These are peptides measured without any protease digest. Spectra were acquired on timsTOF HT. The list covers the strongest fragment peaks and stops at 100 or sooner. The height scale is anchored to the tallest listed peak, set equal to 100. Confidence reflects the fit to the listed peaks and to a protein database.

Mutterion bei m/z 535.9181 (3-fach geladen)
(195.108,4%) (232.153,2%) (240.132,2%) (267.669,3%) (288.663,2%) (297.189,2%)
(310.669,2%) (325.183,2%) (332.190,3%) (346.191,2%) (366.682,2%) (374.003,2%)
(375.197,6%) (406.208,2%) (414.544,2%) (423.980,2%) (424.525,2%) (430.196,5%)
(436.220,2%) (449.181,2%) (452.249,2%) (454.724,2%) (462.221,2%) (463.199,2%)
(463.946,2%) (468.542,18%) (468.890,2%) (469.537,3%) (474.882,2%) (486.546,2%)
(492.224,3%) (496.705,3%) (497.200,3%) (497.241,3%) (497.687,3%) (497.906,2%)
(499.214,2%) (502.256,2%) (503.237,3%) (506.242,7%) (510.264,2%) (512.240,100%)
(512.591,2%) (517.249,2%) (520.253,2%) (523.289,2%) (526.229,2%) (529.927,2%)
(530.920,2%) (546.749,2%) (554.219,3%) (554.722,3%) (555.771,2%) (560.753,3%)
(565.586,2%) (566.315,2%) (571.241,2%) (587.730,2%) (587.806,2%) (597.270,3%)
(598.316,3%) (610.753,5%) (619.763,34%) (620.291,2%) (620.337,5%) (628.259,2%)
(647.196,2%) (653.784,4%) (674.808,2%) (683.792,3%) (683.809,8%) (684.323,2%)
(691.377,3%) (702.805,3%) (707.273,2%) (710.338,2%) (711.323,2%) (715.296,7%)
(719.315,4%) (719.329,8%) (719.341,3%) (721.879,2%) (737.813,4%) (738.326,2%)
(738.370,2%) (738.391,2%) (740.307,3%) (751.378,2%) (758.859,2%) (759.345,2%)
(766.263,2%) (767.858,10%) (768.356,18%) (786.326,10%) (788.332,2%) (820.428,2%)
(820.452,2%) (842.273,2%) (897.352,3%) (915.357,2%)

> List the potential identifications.
APAKPPEEASEHDDL [99%]

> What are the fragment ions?
240.132 -> b3, 346.191 -> b7^2, 449.181 -> y8-18^2, 452.249 -> int(KPPE), 499.214 -> y4, 512.240 -> y14^3, 571.241 -> y10^2, 610.753 -> y11-18^2, 619.763 -> y11^2, 620.337 -> int(PAKPPE), 628.259 -> y5, 674.808 -> y12-18^2, 683.809 -> y12^2, 691.377 -> b7, 715.296 -> y6, 719.329 -> y13^2, 737.813 -> b14^2, 758.859 -> y14-18^2, 759.345 -> y14-17^2, 767.858 -> y14^2, 768.356 -> y14^2 iso1, 786.326 -> y7, 820.428 -> b8, 897.352 -> y8-18, 915.357 -> y8